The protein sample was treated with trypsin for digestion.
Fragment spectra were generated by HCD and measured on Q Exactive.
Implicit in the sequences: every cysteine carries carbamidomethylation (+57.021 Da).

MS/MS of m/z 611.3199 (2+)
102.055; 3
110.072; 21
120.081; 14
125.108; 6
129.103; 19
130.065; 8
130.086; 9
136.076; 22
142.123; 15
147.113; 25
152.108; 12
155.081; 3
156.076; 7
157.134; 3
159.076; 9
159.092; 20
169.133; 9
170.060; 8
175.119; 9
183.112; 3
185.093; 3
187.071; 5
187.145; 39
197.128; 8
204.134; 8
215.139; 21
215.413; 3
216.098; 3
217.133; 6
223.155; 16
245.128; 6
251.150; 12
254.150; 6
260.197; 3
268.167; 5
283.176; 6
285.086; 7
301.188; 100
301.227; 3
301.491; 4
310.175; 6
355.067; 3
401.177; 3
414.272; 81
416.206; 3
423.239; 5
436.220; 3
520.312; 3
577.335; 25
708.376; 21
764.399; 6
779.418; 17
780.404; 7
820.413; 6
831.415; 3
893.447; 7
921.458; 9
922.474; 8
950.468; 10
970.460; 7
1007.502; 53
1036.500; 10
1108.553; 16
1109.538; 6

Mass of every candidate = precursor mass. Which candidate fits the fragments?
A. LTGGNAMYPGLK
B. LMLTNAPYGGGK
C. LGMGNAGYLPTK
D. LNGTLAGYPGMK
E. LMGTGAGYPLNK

The answer is A, LTGGNAMYPGLK. Matched b and y ions by option: 11 for A, 4 for B, 2 for C, 2 for D and 3 for E.

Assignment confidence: near certain, 99%
Labelled peaks: y1+ = 147.113 | y2+ = 260.197 | y4+ = 414.272 | y5+ = 577.335 | y6+ = 708.376 | y7+ = 779.418 | y8+ = 893.447 | y9+ = 950.468 | y10+ = 1007.502 | y11+ = 1108.553 | b2+ = 215.139 | y1-H2O+ = 129.103 | y1-NH3+ = 130.086 | b2-H2O+ = 197.128 | b3-H2O+ = 254.150 | a2+ = 187.145 | internal-PG = 155.081 | internal-TG = 159.076 | internal-TGG = 216.098 | internal-PGL = 268.167 | immonium Y = 136.076